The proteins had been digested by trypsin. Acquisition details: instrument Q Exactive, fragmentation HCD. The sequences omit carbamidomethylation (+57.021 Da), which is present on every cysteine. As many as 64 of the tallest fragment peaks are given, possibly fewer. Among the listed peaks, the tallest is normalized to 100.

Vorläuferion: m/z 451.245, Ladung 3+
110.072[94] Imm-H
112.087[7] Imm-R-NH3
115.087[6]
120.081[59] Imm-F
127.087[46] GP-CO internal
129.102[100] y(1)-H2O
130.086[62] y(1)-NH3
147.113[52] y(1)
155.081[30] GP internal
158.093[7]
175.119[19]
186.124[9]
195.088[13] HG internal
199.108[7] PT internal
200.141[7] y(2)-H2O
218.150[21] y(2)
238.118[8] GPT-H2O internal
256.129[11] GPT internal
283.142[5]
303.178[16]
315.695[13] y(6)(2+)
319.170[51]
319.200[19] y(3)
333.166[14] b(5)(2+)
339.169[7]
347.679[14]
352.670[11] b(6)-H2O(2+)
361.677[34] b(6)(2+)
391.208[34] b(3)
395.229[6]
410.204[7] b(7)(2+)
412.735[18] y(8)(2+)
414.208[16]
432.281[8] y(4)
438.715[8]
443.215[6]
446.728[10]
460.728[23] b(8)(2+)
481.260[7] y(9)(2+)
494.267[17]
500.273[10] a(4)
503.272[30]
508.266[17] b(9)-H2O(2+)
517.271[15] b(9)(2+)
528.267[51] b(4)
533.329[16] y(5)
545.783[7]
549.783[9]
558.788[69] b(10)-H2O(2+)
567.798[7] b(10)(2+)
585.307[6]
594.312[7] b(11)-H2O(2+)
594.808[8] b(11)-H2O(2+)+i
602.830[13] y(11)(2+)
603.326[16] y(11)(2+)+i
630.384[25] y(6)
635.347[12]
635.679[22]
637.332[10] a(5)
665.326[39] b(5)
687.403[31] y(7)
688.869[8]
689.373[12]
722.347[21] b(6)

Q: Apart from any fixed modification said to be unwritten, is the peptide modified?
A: No, none.

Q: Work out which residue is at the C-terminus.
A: Residue: lysine (K).

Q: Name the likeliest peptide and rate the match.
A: FSRHHGPTITAK
Probability correct: 99%

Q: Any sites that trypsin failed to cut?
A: 1 altogether: after R3.

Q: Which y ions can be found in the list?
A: y1, y2, y3, y4, y5, y6, y7, y8, y9 and y11.